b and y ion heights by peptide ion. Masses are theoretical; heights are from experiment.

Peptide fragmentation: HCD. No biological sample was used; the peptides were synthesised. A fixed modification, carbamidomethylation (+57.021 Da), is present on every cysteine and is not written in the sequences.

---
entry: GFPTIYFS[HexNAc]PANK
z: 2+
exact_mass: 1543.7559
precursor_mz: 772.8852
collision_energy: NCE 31
m_z: [147.1128, 205.0972, 261.1557, 429.2456, 516.2817, 826.4134, 866.4254, 1029.4888]
height: [6, 4, 8, 60, 40, 100, 7, 22]
assignment: ["y1", "b2", "y2", "y4", "b5", "b7", "y6", "y7"]

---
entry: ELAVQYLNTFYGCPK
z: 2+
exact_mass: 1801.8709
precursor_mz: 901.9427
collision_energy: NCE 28
m_z: [147.1128, 243.1339, 244.1656, 314.1711, 404.1962, 413.2395, 461.2177, 541.2980, 624.2810, 695.8267, 704.3614, 745.3608, 771.3494, 817.4454, 872.3971, 931.4883, 986.4400, 1099.5240, 1262.5874, 1390.6460, 1489.7144, 1560.7516]
height: [2, 38, 31, 87, 14, 27, 35, 12, 31, 7, 17, 4, 24, 7, 32, 2, 82, 78, 100, 77, 15, 7]
assignment: ["y1", "b2", "y2", "b3", "y3", "b4", "y4", "b5", "y5", "y11++", "b6", "y12++", "y6", "b7", "y7", "b8", "y8", "y9", "y10", "y11", "y12", "y13"]

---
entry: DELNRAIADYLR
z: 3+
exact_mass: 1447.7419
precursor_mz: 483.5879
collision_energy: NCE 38
m_z: [175.1190, 245.0768, 288.2030, 314.6561, 350.1747, 358.1609, 451.2664, 489.2800, 546.3015, 566.2933, 602.8435, 628.3049, 637.3304, 667.3647, 699.3420, 750.4145, 812.4261, 821.4516, 883.4632, 998.4902]
height: [56, 40, 12, 7, 2, 2, 100, 6, 41, 42, 96, 33, 85, 5, 25, 18, 3, 19, 2, 1]
assignment: ["y1", "b2", "y2", "b5++", "b6++", "b3", "y3", "y8++", "y9++", "y4", "y10++", "b5", "y5", "y11++", "b6", "y6", "b7", "y7", "b8", "b9"]

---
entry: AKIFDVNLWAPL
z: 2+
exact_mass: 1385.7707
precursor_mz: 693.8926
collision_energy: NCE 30
m_z: [132.1019, 200.1394, 229.1547, 300.1918, 575.3188, 674.3872, 788.4301, 901.5142, 1087.5935, 1158.6306]
height: [3, 2, 100, 8, 2, 3, 2, 4, 2, 10]
assignment: ["y1", "b2", "y2", "y3", "b5", "b6", "b7", "b8", "b9", "b10"]

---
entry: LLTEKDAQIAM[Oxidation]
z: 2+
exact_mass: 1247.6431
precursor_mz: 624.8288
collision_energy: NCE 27
m_z: [166.0532, 227.1754, 237.0903, 328.2231, 350.1744, 450.2453, 457.2657, 461.2209, 478.2330, 506.7873, 511.7448, 542.3058, 585.3607, 664.2971, 700.3876, 771.4247, 792.3920, 899.4833, 921.4346, 1012.5673, 1022.4823, 1083.6045, 1135.5664]
height: [100, 27, 98, 5, 14, 7, 3, 2, 4, 6, 2, 3, 4, 1, 6, 11, 10, 53, 11, 46, 67, 37, 6]
assignment: ["y1", "b2", "y2", "b3", "y3", "b8++", "b4", "y8++", "y4", "b9++", "y9++", "b10++", "b5", "y6", "b6", "b7", "y7", "b8", "y8", "b9", "y9", "b10", "y10"]

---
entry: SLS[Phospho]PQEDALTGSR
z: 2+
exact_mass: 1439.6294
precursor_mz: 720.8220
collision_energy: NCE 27
m_z: [175.1190, 201.1234, 262.1510, 319.1725, 368.1217, 420.2201, 488.7383, 533.3042, 537.2647, 593.2331, 604.3413, 620.7639, 719.3682, 722.2756, 848.4108, 976.4694, 1073.5222, 1240.5205]
height: [4, 20, 3, 18, 28, 28, 4, 17, 100, 5, 19, 16, 37, 4, 53, 16, 74, 8]
assignment: ["y1", "b2", "y2", "y3", "b3", "y4", "y9++", "y5", "y10++", "b5", "y6", "y11++", "y7", "b6", "y8", "y9", "y10", "y11"]